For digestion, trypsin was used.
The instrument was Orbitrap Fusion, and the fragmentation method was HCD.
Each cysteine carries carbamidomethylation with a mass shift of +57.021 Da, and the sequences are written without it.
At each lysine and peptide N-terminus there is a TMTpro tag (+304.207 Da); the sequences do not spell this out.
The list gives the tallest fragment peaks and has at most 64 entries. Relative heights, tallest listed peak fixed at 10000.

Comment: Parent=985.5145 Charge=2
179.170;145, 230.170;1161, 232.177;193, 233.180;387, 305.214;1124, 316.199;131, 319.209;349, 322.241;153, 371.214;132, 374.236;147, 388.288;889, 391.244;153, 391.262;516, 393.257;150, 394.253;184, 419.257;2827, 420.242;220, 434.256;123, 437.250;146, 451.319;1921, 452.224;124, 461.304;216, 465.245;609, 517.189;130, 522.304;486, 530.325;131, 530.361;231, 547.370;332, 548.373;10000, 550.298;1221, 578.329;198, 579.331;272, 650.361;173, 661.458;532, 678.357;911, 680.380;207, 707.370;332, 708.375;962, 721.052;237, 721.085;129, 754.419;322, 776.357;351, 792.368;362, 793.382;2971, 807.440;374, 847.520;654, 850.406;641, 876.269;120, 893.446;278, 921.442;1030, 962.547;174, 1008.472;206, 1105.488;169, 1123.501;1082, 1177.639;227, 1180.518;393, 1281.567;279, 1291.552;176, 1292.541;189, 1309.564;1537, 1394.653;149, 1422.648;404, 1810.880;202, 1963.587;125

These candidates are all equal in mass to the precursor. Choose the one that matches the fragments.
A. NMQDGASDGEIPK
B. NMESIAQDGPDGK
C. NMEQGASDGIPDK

Chosen: A (NMQDGASDGEIPK). Looking at matched b and y ions, we get 17 for A, 3 for B and 3 for C.

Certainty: very strong, 99%
Annotated peaks:
305.214 → whole tag
391.262 → a1+
419.257 → b1+
451.319 → y1+
522.304 → a2+
530.361 → y2-H2O+
548.373 → y2+
550.298 → b2+
650.361 → a3+
661.458 → y3+
678.357 → b3+
776.357 → b4-NH3+
793.382 → b4+
847.520 → y5+
850.406 → b5+
893.446 → a6+
921.442 → b6+
962.547 → y6+
1008.472 → b7+
1105.488 → b8-H2O+
1123.501 → b8+
1177.639 → y9+
1180.518 → b9+
1281.567 → a10+
1291.552 → b10-H2O+
1292.541 → b10-NH3+
1309.564 → b10+
1394.653 → a11+
1422.648 → b11+